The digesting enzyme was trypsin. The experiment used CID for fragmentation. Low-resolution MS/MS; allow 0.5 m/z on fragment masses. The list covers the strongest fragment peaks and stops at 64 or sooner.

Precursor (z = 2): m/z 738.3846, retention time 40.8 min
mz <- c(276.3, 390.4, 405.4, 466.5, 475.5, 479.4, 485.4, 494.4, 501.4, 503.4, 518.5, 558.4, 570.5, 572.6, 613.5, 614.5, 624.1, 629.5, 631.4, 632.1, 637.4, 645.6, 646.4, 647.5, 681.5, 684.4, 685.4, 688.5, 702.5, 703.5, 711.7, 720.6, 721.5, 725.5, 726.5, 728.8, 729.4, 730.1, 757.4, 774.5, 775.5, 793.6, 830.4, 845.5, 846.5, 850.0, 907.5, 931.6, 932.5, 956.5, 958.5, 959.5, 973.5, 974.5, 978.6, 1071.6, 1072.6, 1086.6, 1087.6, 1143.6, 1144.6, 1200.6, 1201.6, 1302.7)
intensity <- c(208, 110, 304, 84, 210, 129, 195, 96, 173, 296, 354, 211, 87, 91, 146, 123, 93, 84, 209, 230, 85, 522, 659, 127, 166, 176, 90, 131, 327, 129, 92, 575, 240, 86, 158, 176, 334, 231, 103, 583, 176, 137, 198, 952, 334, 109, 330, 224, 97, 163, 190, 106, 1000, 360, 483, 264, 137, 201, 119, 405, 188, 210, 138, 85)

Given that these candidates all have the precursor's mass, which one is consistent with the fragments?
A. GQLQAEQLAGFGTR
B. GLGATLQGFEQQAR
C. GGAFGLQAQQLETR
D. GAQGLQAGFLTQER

GGAFGLQAQQLETR (C).

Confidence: confident
What each peak is: 276.3 is y2 +TR, 405.4 is y3 +E, 518.5 is y4 +L, 646.4 is y5 +Q, 774.5 is y6 +Q, 845.5 is y7 +A, 973.5 is y8 +Q, 1086.6 is y9 +L, 1143.6 is y10 +G, 572.6 is y10^2, 681.5 is y12^2 +AF, 390.4 is b5, 503.4 is b6 +L, 631.4 is b7 +Q, 702.5 is b8 +A, 830.4 is b9 +Q, 958.5 is b10 +Q, 1071.6 is b11 +L, 1200.6 is b12 +E, 501.4 is y4-NH3, 757.4 is y6-NH3, 956.5 is y8-NH3, 485.4 is b6-H2O, 613.5 is b7-H2O, 684.4 is b8-H2O, 475.5 is a6, 729.4 is parent-H2O^2, 647.5 is y5 isotope, 703.5 is b8 isotope, 775.5 is y6 isotope, 846.5 is y7 isotope, 959.5 is b10 isotope, 974.5 is y8 isotope, 1072.6 is b11 isotope, 1087.6 is y9 isotope, 1144.6 is y10 isotope, 1201.6 is b12 isotope